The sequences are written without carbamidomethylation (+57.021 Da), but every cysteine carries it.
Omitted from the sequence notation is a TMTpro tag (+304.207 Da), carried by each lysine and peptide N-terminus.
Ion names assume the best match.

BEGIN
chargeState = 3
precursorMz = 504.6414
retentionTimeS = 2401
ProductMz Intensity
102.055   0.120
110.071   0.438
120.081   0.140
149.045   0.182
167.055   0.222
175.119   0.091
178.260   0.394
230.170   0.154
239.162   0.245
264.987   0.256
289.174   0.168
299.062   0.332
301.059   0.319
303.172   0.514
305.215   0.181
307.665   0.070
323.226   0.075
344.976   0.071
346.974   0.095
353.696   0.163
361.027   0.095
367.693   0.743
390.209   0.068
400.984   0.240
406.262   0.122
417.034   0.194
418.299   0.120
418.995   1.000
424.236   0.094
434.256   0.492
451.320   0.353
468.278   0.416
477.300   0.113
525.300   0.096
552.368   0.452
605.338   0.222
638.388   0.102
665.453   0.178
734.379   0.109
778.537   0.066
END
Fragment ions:
m/z 451.32: y1 +K
m/z 552.37: y2 +T
m/z 665.45: y3 +I
m/z 778.54: y4 +L
m/z 468.28: b1 +Y
m/z 605.34: b2 +H
m/z 303.17: b2²⁺
m/z 734.38: b3 +E
m/z 367.69: b3²⁺
m/z 424.24: b4²⁺ +L
m/z 102.06: imm(E)
m/z 110.07: imm(H)
m/z 305.22: intact tag
Top candidate: YHELITK
ID confidence: almost certain, 99%
Next best: none in contention
Modifications: only the fixed ones
Theoretical neutral mass: 1510.9005 Da

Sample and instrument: This sample is of Mus musculus origin. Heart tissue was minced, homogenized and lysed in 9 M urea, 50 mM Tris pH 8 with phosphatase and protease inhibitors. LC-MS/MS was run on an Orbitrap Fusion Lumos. The sample: material: heart. Digestion was done with trypsin. The spectra come from Orbitrap Fusion Lumos, and fragmentation was by HCD.